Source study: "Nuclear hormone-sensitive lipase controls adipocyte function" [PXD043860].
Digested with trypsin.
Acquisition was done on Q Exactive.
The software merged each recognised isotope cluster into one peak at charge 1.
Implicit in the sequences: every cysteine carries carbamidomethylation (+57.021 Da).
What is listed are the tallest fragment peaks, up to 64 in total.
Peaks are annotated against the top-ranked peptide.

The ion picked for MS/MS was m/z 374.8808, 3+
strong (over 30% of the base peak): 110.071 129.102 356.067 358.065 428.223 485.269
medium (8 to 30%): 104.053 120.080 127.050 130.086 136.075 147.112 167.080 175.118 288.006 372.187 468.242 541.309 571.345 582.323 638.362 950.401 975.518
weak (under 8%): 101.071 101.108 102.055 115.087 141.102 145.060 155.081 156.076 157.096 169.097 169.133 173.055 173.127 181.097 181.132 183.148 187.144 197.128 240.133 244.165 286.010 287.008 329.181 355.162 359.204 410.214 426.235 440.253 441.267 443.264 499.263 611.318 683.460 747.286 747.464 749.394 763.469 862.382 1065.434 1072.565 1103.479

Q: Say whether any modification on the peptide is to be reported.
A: No, none to report.

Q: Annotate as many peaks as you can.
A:
147.112,y1
428.223,y4
541.309,y5
638.362,y6
372.187,b3
485.269,b4
582.323,b5
129.102,y1-H2O
130.086,y1-NH3
410.214,y4-H2O
240.133,b2-H2O
355.162,b3-NH3
468.242,b4-NH3
101.108,a1
102.055,imm(E)
110.071,imm(H)

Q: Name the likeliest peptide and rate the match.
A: KENLPISGHK
Conf.: secure

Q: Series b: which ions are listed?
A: b3, b4 and b5.

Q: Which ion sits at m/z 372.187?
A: Assignment for m/z 372.187: b3, i.e. the first 3 residues (KEN), charge 1+.

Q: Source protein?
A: Filaggrin (FLG, P20930), residues 91 to 100.